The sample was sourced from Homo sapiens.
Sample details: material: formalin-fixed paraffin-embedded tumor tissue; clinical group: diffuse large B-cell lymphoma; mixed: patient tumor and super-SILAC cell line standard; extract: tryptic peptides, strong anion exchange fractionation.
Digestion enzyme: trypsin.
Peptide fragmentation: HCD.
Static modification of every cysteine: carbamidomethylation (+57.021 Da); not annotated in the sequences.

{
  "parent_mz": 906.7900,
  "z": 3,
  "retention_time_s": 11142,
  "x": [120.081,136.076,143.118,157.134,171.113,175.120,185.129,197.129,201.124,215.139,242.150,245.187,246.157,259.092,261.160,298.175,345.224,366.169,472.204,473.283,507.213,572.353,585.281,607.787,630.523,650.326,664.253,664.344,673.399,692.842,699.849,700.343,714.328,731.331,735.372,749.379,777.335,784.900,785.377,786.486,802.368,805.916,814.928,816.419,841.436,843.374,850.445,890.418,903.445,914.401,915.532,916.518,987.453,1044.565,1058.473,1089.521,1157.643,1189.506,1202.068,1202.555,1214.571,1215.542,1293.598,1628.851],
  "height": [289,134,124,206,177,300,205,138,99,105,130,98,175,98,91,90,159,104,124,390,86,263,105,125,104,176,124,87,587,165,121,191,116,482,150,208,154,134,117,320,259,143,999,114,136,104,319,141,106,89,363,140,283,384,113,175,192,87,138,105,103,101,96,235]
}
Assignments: 175.120: y1+ +R; 246.157: y2+ +A; 345.224: y3+ +V; 473.283: y4+ +Q; 572.353: y5+ +V; 673.399: y6+ +T; 786.486: y7+ +L; 915.532: y8+ +E; 1044.565: y9+ +E; 1157.643: y10+ +L; 1628.851: y15+; 814.928: y15++; 850.445: y16++ +A; 664.253: b6+; 777.335: b7+ +L; 890.418: b8+ +L; 1089.521: b10+ +QA; 805.916: y15-H2O++; 841.436: y16-H2O++; 143.118: internal VA-CO; 171.113: internal VA; 197.129: internal LT-H2O; 201.124: internal TV; 215.139: internal LT; 242.150: internal LQ; 259.092: internal EE; 261.160: internal FL; 472.204: internal PGSTE; 120.081: F immonium
Interpretation: GDESQFLLQAPGSTELEELTVQVAR via the M+1 peak
How sure: fairly confident, 85%
Other contenders: other - doubtful, 15%
PTMs: none; Formula: C117H189N31O43; Bonds covered: 15 of 24; Measured neutral mass: 2717.348 Da (M+1 peak); Order not fixed by the main ion series: G1-F6, P11-E15